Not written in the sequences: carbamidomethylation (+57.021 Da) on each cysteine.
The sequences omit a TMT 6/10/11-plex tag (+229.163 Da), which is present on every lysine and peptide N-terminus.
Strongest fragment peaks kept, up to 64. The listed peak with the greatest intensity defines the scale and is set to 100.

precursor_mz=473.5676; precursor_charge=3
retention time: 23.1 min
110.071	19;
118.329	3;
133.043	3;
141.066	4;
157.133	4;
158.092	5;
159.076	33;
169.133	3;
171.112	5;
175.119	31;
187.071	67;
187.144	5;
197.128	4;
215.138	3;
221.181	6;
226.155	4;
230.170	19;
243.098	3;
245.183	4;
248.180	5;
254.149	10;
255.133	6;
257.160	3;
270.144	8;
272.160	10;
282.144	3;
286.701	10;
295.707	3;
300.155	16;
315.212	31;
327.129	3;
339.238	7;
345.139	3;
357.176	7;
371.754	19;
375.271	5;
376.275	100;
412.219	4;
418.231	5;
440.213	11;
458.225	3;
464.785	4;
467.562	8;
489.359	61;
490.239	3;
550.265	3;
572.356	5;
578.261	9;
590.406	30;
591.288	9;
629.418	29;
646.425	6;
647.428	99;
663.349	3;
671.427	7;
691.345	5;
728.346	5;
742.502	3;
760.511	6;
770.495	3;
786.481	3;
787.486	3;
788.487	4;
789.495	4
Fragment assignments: imm. H at 110.071 | imm. C(cam) at 133.043 | y(1)-17 at 158.092 | y(1) at 175.119 | cleaved tag at 230.170 | b(2) at 418.231 | parent-18^3+ at 467.562 | y(3) at 490.239 | a(3) at 550.265 | b(3) at 578.261 | y(4) at 591.288 | a(4) at 663.349 | b(4) at 691.345 | y(5) at 728.346
Best candidate: GMCIHTWER [0.90]
Monoisotopic mass: 1417.6798 Da
Error: +0.8 ppm
Bond coverage: 6 of 8
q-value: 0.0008
Protein match: Ferrous iron transport protein B (feoB, A0ABX6NGD5)
Protein positions: 513-521
Measured neutral mass: 1417.681 Da
Order taken from the database: G1-M2, W7-E8

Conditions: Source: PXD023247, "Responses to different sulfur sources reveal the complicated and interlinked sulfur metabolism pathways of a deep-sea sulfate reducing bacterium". Sample species: Oceanidesulfovibrio marinus. Sample conditions: run type: fraction series; strain: CS1; material: cells. For digestion, trypsin was used. Fragmentation was carried out by HCD, with Q Exactive Plus as the instrument.